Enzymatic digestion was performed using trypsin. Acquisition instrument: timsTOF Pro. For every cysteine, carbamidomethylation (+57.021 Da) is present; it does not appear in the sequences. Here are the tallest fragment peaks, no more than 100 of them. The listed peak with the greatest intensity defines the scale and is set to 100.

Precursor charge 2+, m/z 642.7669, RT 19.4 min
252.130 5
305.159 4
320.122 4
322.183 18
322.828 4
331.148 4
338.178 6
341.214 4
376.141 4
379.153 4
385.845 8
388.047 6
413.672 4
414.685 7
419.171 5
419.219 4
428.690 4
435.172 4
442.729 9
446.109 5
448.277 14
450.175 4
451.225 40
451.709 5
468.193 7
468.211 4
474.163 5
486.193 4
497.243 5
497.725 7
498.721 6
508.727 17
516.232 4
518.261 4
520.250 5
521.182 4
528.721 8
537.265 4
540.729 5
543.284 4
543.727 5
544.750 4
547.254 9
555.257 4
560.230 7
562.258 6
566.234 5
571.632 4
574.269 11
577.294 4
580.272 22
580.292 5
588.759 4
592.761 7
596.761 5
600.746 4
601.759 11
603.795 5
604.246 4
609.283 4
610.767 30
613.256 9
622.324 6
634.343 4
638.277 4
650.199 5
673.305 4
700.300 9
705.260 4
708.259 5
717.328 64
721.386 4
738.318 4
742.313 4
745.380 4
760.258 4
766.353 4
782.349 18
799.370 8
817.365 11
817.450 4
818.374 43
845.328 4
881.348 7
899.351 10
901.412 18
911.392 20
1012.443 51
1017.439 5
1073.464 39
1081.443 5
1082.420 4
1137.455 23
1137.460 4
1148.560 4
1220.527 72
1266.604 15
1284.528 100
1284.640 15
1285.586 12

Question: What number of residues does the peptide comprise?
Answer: The peptide is 10 residues long.

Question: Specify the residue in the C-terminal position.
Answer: Residue: arginine (R).

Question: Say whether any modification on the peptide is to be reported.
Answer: Yes. Mods: oxidation on M4.

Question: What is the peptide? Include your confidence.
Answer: FGDM[+15.9949]THEEFR
Confidence: near certain, 99%

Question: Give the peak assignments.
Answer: [(1284.53, "p"), (717.33, "y5"), (818.37, "y6"), (451.23, "y3"), (1073.46, "y9-CH4SO"), (610.77, "p-CH4SO++"), (580.27, "y4"), (322.18, "y2"), (901.41, "y7-CH4SO"), (899.35, "b8-CH4SO"), (700.30, "y5-NH3"), (560.23, "y9-H2O++"), (562.26, "y4-H2O"), (540.73, "y8++"), (705.26, "b6"), (320.12, "b3"), (1137.46, "y9"), (305.16, "y2-NH3")]

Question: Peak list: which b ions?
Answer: b3 and b6.

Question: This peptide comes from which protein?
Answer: Cathepsin L1 (ctsla, A0A6P6K4J6, Carassius auratus), residues 105 to 114; it is shared, with other genes numbering 12.

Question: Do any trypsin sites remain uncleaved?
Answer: None were missed.